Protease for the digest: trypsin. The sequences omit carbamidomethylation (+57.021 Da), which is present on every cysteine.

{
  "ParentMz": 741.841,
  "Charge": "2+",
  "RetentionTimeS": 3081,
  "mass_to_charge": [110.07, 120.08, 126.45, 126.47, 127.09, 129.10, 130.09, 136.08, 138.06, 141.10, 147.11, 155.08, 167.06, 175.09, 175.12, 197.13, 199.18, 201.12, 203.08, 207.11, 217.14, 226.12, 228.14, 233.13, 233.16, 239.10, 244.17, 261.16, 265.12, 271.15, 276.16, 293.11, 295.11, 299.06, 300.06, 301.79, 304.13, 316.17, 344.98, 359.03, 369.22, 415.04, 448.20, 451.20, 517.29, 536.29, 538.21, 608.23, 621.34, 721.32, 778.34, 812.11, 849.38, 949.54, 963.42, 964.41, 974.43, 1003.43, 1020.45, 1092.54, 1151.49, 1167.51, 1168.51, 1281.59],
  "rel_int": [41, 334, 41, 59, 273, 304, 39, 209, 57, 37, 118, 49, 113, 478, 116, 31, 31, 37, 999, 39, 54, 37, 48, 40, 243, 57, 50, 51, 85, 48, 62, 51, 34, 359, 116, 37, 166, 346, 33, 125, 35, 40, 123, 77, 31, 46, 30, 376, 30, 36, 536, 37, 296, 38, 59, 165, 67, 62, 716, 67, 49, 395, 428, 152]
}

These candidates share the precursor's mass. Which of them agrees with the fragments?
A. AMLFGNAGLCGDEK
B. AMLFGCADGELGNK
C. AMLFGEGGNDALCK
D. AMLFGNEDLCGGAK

A

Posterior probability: 0.99
Peaks accounted for: 120.08 = F immonium | 129.10 = y1-H2O+ | 130.09 = y1-NH3+ | 147.11 = y1+ | 175.09 = a2+ | 203.08 = b2+ | 233.16 = int. LF-CO | 261.16 = int. LF | 276.16 = y2+ | 316.17 = b3+ | 448.20 = y4+ | 608.23 = y5+ | 721.32 = y6+ | 778.34 = y7+ | 849.38 = y8+ | 963.42 = y9+ | 1003.43 = y10-NH3+ | 1020.45 = y10+ | 1167.51 = y11+ | 1168.51 = y11+ iso1